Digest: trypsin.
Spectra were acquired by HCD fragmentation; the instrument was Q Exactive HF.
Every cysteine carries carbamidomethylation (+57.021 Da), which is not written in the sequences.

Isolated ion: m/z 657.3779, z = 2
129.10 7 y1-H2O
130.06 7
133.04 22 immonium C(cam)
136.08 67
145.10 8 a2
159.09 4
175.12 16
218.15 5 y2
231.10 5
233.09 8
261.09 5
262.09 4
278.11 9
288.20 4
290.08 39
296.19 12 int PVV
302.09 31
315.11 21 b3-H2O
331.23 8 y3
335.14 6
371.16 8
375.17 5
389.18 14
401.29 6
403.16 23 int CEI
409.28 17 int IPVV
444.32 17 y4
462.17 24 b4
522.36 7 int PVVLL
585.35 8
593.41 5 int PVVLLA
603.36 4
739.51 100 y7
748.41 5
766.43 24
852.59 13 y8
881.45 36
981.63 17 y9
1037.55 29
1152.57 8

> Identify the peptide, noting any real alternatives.
ATCEIPVVLLAK
P(correct): 99%

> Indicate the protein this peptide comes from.
3-hydroxy-3-methylglutaryl coenzyme A reductase (BSQ49_02330, A0A3Q8CY33, Liquorilactobacillus hordei), residues 217 to 228.

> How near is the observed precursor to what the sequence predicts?
The mass error is -0.9 ppm, as the calculated m/z is 657.3785.